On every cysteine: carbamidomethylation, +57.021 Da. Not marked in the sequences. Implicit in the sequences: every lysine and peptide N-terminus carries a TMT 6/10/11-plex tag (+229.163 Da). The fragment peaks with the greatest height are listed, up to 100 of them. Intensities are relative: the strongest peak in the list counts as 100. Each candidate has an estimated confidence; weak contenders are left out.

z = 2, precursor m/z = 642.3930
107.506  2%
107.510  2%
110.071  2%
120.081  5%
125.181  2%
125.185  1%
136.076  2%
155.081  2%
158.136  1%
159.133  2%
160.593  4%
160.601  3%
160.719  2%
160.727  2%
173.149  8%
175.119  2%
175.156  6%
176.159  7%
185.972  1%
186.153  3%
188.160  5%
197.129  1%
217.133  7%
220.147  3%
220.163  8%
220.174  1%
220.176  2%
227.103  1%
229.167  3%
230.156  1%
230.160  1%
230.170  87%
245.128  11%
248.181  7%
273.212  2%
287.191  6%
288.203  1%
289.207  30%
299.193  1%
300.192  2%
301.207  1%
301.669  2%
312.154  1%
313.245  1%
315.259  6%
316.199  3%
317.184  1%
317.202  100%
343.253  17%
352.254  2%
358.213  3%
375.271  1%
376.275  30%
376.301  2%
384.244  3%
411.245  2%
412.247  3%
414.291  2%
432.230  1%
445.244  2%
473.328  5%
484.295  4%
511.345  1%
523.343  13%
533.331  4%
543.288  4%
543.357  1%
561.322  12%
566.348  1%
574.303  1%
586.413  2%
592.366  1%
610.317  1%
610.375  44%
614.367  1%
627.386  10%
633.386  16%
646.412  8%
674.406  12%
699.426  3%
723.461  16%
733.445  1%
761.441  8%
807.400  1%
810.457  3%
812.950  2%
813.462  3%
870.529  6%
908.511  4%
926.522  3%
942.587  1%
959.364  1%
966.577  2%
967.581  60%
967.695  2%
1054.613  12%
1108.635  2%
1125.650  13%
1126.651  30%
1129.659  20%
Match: SPFISFK - high
Theoretical neutral mass: 1282.7691 Da
Precursor mass error: +1.8 ppm
Bonds covered: 6 of 6
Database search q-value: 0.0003
Species: Oceanidesulfovibrio marinus
Observed mass: 1282.771 Da
Order not fixed by the main ion series: none
Fragment annotation: 376.275 y1 +K, 523.343 y2 +F, 610.375 y3 +S, 723.461 y4 +I, 870.529 y5 +F, 967.581 y6 +P, 484.295 y6^2, 317.202 b1 +S, 561.322 b3 +PF, 674.406 b4 +I, 761.441 b5 +S, 908.511 b6 +F, 592.366 y3-H2O, 289.207 a1, 533.331 a3, 646.412 a4, 733.445 a5, 633.386 prec-H2O^2, 217.133 internal PF-CO, 245.128 internal PF, 358.213 internal PFI, 445.244 internal PFIS, 120.081 immonium F, 230.170 intact tag

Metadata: Taxonomy: Oceanidesulfovibrio marinus. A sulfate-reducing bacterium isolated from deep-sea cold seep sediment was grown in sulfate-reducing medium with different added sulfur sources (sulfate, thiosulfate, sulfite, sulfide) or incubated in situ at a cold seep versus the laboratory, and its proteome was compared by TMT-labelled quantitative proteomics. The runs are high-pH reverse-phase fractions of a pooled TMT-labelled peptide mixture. Recorded for this sample: run type: fraction series; strain: CS1; material: cells. Cleavage enzyme: trypsin. Recorded with HCD fragmentation (instrument: Q Exactive Plus).